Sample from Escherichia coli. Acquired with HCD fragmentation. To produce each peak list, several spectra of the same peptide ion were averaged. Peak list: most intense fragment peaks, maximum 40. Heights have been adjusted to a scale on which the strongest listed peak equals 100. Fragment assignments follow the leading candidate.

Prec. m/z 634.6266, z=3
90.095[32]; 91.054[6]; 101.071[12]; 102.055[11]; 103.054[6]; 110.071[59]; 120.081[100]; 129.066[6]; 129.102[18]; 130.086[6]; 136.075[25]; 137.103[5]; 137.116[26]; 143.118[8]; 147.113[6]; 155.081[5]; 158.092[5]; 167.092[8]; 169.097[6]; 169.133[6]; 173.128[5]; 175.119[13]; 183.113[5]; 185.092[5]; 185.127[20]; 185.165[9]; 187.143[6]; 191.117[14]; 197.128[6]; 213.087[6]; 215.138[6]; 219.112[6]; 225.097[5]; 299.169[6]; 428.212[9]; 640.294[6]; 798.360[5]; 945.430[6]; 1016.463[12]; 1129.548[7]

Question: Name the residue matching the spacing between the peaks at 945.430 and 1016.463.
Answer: The residue matching the gap of 71.033 is alanine (A), residue mass 71.037.

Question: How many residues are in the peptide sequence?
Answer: 18 amino acid residues.

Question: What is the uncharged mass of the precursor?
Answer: 1900.858 Da. Working: subtract the proton mass 1.00728 from the m/z, then multiply by 3.

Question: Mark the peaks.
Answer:
- y1, 185.127
- y2, 299.169
- y3, 428.212
- y5, 640.294
- y7, 798.360
- y8, 945.430
- y9, 1016.463
- y10, 1129.548
- b2, 219.112
- a2, 191.117
- int(AG-CO), 101.071
- int(AG), 129.066
- int(SP), 185.092
- int(PD), 213.087
- int(SH), 225.097
- imm(E), 102.055
- imm(H), 110.071
- imm(F), 120.081

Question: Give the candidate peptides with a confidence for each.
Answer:
1) FAGTGDSHIAFASPDENR(+10.01): secure

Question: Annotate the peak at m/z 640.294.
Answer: The identity of the m/z 640.294 peak is y5: the last 5 residues (PDENR), charge 1+.

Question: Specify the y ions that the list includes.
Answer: y1, y2, y3, y5, y7, y8, y9 and y10.

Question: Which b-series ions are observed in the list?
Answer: b2.

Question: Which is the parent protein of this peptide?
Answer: 2',3'-cyclic-nucleotide 2'-phosphodiesterase/3'-nucleotidase (cpdB, P08331), residues 551 to 568.